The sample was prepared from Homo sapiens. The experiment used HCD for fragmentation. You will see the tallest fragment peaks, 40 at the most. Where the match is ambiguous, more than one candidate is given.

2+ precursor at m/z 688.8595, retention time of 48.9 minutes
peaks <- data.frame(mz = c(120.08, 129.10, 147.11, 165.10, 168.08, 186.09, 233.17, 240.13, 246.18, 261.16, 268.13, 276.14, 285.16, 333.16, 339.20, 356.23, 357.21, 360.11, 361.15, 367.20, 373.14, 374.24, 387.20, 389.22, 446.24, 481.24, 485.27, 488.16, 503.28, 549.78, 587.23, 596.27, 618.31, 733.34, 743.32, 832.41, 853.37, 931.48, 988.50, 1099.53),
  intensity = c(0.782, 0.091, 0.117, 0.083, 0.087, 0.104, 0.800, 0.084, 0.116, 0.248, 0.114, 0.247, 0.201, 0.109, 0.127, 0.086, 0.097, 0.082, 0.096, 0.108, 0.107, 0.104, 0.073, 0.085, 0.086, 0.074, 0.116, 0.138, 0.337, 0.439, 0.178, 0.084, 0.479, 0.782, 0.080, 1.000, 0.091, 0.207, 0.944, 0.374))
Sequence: LFQGVVDDEQVK (0.99)
Mods: none; Precursor error: +4.4 ppm; From protein: Protein-arginine deiminase type-3 (PADI3, Q9ULW8)
Assignments:
imm(F) 120.08
y1-H2O 129.10
y1 147.11
QG internal 186.09
a2 233.17
y2 246.18
b2 261.16
FQ internal 276.14
QGV internal 285.16
FQG internal 333.16
y3-H2O 356.23
y3-NH3 357.21
DDE internal 360.11
DEQ internal 373.14
y3 374.24
b3 389.22
b4 446.24
y4-H2O 485.27
DDEQ internal 488.16
y4 503.28
y10-H2O++ 549.78
y5 618.31
y6 733.34
y7 832.41
y8 931.48
y9 988.50
y10-NH3 1099.53